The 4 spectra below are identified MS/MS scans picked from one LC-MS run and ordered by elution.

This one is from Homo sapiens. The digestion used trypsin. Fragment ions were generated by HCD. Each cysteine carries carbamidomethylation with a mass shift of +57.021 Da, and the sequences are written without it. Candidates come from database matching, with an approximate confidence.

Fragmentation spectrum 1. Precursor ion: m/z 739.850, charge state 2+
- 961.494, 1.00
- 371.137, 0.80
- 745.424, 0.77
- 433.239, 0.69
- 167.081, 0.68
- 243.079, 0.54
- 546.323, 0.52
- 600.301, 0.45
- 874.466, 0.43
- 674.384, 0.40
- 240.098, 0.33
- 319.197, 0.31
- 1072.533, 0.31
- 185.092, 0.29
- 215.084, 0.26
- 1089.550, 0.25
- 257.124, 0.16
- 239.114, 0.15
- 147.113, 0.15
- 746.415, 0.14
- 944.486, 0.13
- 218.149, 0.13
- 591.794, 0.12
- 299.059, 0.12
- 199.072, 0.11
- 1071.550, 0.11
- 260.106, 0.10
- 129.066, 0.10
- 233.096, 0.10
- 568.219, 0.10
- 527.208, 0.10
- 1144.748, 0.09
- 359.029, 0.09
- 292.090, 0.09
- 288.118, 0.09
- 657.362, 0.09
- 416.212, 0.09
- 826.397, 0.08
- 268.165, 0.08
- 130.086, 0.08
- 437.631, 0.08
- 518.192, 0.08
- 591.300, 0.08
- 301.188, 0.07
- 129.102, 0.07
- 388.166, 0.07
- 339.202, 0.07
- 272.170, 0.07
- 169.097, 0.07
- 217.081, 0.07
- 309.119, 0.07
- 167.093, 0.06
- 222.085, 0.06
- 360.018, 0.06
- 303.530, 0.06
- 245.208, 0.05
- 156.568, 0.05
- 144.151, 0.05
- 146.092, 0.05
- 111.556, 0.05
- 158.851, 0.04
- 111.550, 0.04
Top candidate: EMQQSEAQINTAK via the M+1 peak
ID confidence: probable, 90%
Modified residues: none | Calculated monoisotopic mass: 1476.6879 Da | Species: Homo sapiens
Explained peaks: 129.102 is y1-18; 130.086 is y1-17; 147.113 is y1; 199.072 is int. SE-18; 217.081 is int. SE; 218.149 is y2; 233.096 is a2; 243.079 is b2-18; 257.124 is int. QQ; 260.106 is int. MQ; 288.118 is int. SEA; 301.188 is y3-18; 319.197 is y3; 371.137 is b3-18; 388.166 is int. MQQ; 416.212 is y4-17; 433.239 is y4; 546.323 is y5; 600.301 is y11-18^2; 657.362 is y6-17; 674.384 is y6; 745.424 is y7; 874.466 is y8; 961.494 is y9; 1071.550 is y10-18; 1072.533 is y10-17; 1089.550 is y10

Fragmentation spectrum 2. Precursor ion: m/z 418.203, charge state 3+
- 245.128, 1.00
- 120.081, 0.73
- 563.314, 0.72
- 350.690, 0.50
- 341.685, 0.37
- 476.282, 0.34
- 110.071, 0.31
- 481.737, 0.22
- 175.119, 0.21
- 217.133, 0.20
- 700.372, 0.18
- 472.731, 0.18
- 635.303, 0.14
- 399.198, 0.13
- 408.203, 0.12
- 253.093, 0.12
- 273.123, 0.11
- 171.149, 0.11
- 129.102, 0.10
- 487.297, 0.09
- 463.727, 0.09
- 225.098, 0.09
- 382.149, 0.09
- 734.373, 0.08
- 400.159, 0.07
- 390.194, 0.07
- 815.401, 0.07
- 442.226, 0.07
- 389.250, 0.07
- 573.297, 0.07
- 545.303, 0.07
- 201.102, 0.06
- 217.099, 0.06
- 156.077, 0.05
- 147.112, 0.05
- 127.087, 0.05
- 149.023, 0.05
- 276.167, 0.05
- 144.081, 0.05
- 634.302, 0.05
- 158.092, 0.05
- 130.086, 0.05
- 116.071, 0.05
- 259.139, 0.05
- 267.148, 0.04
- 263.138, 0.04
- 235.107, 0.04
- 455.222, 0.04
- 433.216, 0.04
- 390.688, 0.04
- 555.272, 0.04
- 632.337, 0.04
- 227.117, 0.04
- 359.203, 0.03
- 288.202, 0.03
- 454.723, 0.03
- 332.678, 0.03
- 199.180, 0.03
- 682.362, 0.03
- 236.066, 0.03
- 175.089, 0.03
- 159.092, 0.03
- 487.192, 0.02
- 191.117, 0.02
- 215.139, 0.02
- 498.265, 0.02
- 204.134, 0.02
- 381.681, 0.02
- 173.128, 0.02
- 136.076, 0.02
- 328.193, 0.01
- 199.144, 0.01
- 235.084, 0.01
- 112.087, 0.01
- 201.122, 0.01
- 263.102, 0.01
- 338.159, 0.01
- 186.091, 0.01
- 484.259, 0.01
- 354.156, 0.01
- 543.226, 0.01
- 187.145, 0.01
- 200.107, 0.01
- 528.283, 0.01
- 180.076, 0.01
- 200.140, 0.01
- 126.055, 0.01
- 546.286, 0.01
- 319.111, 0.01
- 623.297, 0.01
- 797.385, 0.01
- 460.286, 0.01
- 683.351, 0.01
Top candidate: [Acetyl]-TFFDHSSLTR
ID confidence: secure, 99%
Modified residues: acetylation on the N-terminus | Calculated monoisotopic mass: 1251.5884 Da | Species: Homo sapiens
Explained peaks: 110.071 is Imm-H; 112.087 is Imm-R-17; 116.071 is a1; 120.081 is Imm-F; 158.092 is y1-17; 173.128 is int. SL-28; 175.119 is y1; 187.145 is int. LT-28; 201.122 is int. SL; 215.139 is int. LT; 225.098 is int. HS; 235.107 is int. FD-28; 253.093 is int. DH; 259.139 is y2-17; 263.102 is int. FD; 263.138 is a2; 273.123 is b2-18; 276.167 is y2; 341.685 is y6-18^2; 350.690 is y6^2; 389.250 is y3; 399.198 is y7-18^2; 400.159 is int. FDH; 408.203 is y7^2; 472.731 is y8-18^2; 476.282 is y4; 481.737 is y8^2; 487.192 is int. FDHS; 545.303 is y5-18; 546.286 is y5-17; 555.272 is y9^2; 563.314 is y5; 682.362 is y6-18; 683.351 is y6-17; 700.372 is y6; 797.385 is y7-18; 815.401 is y7

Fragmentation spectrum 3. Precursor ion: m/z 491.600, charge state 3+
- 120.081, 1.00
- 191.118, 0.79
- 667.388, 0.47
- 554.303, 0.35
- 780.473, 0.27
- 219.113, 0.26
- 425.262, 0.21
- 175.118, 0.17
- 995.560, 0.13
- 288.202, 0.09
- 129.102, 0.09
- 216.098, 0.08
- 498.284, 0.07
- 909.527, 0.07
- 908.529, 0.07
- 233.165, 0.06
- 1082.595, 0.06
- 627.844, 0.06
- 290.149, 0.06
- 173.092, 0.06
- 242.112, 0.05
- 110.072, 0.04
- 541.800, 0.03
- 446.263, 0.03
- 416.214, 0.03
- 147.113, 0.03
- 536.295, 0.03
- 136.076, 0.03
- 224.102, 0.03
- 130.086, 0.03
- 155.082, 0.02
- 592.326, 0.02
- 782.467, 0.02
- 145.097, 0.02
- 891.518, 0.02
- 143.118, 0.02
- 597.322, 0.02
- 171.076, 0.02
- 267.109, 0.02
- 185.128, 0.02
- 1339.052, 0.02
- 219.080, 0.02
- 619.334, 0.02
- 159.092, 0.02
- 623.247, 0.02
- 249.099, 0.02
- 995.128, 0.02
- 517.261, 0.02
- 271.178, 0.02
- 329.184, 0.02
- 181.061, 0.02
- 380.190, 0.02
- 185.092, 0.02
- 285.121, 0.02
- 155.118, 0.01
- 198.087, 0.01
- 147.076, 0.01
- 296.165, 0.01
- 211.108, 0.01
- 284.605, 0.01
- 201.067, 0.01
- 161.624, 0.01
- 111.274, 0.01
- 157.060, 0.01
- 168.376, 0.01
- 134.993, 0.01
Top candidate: AFATSSQLIEHIR
ID confidence: secure, 99%
Modified residues: none | Calculated monoisotopic mass: 1471.7783 Da | Species: Homo sapiens
Explained peaks: 110.072 is Imm-H; 120.081 is Imm-F; 145.097 is int. AT-28; 155.082 is int. AT-18; 173.092 is int. AT; 175.118 is y1; 191.118 is a2; 198.087 is int. SQ-18; 216.098 is int. SQ; 219.113 is b2; 249.099 is int. EH-18; 267.109 is int. EH; 271.178 is y2-17; 288.202 is y2; 290.149 is b3; 380.190 is int. IEH; 416.214 is int. SSQL; 425.262 is y3; 498.284 is y8^2; 536.295 is y4-18; 541.800 is y9^2; 554.303 is y4; 592.326 is y10^2; 619.334 is y11-17^2; 627.844 is y11^2; 667.388 is y5; 780.473 is y6; 908.529 is y7; 909.527 is y7+i; 995.560 is y8; 1082.595 is y9

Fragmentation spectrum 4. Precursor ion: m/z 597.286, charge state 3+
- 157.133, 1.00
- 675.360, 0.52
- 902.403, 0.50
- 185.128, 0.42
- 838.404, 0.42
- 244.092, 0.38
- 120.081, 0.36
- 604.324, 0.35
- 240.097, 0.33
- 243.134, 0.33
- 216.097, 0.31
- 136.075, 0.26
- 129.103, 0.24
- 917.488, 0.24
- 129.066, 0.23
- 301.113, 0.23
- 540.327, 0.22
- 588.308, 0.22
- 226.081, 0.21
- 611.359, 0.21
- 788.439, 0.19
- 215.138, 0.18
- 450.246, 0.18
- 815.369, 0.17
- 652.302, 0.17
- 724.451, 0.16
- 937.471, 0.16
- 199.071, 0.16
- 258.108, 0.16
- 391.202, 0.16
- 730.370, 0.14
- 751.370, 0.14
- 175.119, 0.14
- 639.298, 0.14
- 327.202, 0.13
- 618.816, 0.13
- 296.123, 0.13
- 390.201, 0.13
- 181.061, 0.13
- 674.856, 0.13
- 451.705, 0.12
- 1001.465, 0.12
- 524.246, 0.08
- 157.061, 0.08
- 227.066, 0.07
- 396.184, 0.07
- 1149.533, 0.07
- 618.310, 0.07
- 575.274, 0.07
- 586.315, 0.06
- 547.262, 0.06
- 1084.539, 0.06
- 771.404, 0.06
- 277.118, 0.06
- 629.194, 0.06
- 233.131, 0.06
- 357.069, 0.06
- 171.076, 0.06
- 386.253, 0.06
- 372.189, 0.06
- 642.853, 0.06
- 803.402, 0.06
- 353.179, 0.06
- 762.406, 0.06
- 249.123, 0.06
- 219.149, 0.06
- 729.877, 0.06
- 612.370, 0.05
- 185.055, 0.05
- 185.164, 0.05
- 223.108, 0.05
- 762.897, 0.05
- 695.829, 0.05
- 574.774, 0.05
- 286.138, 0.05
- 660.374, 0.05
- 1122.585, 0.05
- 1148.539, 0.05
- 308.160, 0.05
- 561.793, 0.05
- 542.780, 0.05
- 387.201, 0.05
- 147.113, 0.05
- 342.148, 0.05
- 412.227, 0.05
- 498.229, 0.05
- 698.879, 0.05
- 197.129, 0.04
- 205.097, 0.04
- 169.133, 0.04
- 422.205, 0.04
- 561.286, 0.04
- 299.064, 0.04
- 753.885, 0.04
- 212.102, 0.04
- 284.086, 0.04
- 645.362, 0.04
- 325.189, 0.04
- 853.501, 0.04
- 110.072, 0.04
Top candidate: NEGVIEFVSYSDM[Oxidation]KR
ID confidence: secure, 99%
Modified residues: oxidation on M13 | Calculated monoisotopic mass: 1788.8353 Da | Species: Homo sapiens
Explained peaks: 120.081 is Imm-F; 136.075 is Imm-Y; 175.119 is y1; 216.097 is a2; 226.081 is b2-18; 227.066 is b2-17; 244.092 is b2; 284.086 is b3-17; 286.138 is int. EGV; 301.113 is b3; 372.189 is int. IEF-18; 386.253 is y3-64; 390.201 is int. IEF; 450.246 is y3; 451.705 is y7^2; 547.262 is y4-18; 574.774 is y9^2; 575.274 is y9^2+i; 588.308 is y5-64; 639.298 is y10^2; 652.302 is y5; 695.829 is y11^2; 751.370 is y6-64; 815.369 is y6; 838.404 is y14^2; 902.403 is y7; 937.471 is y8-64; 1001.465 is y8; 1084.539 is y9-64; 1148.539 is y9; 1149.533 is y9+i
Probably co-isolated: ALEQLNGFELAGRPM[Oxidation]K (3+), giving 147.113 is y1; 185.128 is b2; 391.202 is y3; 604.324 is y5; 675.360 is y6; 788.439 is y7; 917.488 is y8